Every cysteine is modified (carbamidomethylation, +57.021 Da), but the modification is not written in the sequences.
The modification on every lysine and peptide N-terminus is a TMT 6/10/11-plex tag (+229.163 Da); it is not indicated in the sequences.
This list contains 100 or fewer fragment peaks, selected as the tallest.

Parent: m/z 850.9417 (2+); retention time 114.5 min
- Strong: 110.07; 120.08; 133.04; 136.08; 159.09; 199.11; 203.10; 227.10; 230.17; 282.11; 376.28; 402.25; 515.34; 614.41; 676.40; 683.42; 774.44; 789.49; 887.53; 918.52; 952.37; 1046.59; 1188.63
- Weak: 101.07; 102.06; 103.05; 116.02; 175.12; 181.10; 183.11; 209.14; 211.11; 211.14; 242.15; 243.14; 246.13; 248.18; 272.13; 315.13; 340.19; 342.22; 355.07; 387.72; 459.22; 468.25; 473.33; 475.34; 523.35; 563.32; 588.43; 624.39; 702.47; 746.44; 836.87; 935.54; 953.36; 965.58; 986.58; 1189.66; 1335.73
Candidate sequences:
* ATLVCLVSDFYPS (firm)
Modifications: only the fixed ones | Molecular formula: C75[13C]4H122N15[15N]O23S | Precursor error: -0.3 ppm | Bond coverage: 9 of 12 | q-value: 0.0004 | Observed mass: 1699.869 Da
Ion assignments:
y2 203.10
b2 402.25
b3 515.34
b4 614.41
b5 774.44
b6 887.53
b7 986.58
b9 1188.63
b10 1335.73
a5 746.44
imm. F 120.08
imm. C(cam) 133.04
imm. Y 136.08
whole tag 230.17

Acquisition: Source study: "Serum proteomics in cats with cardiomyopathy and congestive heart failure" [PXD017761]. Sample species: Felis catus. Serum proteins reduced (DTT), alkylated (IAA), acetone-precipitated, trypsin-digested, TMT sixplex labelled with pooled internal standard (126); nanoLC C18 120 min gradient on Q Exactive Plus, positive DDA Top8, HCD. Sample conditions: material: serum. For digestion, trypsin was used.